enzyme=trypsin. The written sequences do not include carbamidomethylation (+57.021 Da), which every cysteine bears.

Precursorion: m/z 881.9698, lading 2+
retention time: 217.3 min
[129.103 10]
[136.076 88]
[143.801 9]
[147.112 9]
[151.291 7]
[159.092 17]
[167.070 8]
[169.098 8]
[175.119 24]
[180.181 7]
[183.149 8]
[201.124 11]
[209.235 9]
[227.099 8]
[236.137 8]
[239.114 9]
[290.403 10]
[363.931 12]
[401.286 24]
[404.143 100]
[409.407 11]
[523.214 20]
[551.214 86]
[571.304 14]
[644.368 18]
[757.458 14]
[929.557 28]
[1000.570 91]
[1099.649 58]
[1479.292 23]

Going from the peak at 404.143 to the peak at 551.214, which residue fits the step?
The interval measures 147.071 and matches phenylalanine (F), residue mass 147.068.

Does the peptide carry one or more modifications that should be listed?
Yes, this peptide carries cyclisation to pyroglutamate on the N-terminus.

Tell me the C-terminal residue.
R, that is, arginine.

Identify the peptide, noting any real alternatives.
(-17.03)-QEYFLVAATLQDIIR
Confidence in the match: high

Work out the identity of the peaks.
b3: 404.143
y9: 1000.570
Y immonium: 136.076
b4: 551.214
y10: 1099.649
y1: 175.119
y3: 401.286
a4: 523.214
y5: 644.368
y6: 757.458

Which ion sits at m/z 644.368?
The peak at m/z 644.368 is assigned to y5, which represents the last 5 residues (QDIIR), charge 1+.